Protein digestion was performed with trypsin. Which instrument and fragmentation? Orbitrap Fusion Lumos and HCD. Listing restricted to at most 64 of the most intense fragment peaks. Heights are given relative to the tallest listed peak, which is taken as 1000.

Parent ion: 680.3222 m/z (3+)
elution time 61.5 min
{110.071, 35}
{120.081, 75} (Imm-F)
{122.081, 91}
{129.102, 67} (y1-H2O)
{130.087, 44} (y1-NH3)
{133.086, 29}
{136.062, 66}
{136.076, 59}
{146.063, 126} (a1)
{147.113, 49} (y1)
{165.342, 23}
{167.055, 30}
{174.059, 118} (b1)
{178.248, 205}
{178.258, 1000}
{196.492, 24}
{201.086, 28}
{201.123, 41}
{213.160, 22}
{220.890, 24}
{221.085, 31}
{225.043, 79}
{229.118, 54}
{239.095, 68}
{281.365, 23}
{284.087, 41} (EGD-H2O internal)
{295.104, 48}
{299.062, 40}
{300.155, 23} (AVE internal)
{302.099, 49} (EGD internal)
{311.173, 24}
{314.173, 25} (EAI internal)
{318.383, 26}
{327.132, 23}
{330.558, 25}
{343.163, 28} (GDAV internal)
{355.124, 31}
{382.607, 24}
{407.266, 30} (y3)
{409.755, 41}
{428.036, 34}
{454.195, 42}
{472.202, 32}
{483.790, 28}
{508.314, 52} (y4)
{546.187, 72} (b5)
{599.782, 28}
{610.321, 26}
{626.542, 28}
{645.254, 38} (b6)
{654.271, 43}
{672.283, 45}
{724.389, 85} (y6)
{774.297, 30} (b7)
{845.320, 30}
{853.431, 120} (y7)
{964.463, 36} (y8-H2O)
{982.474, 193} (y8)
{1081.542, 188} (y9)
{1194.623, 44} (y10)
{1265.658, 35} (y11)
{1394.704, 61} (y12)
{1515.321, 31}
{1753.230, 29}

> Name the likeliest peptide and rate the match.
{"[+42.0106]-MEGDAVEAIVEESETFIK": "confident, 99%"}

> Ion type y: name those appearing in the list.
y1, y3, y4, y6, y7, y8, y9, y10, y11 and y12.

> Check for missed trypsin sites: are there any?
No.